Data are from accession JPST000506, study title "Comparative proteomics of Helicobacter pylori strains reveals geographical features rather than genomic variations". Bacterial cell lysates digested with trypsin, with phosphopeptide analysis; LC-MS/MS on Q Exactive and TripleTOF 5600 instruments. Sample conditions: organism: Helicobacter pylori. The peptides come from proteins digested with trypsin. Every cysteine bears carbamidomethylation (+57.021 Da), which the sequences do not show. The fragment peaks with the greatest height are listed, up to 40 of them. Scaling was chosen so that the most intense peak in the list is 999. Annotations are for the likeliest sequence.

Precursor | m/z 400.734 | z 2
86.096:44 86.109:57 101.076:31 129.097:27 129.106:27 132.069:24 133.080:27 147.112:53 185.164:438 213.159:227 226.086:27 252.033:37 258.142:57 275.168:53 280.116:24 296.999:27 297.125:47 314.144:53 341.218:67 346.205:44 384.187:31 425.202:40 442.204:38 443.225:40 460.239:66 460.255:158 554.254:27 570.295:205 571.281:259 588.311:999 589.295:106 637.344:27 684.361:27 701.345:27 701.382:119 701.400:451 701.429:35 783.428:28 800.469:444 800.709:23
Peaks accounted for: immonium L/I at 86.096 | y1 at 147.112 | a2 at 185.164 | b2 at 213.159 | y2-17 at 258.142 | y2 at 275.168 | internal-QNA at 314.144 | b3 at 341.218 | y3 at 346.205 | internal-QNAQ at 442.204 | y4-17 at 443.225 | y4 at 460.255 | y5-17 at 571.281 | y5 at 588.311 | y6-17 at 684.361 | y6 at 701.400
Call: VLQNAQK [0.99]
Monoisotopic mass: 799.4552 Da
Backbone bonds with an ion: 6 of 6
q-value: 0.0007
Order not shown by the fragments: none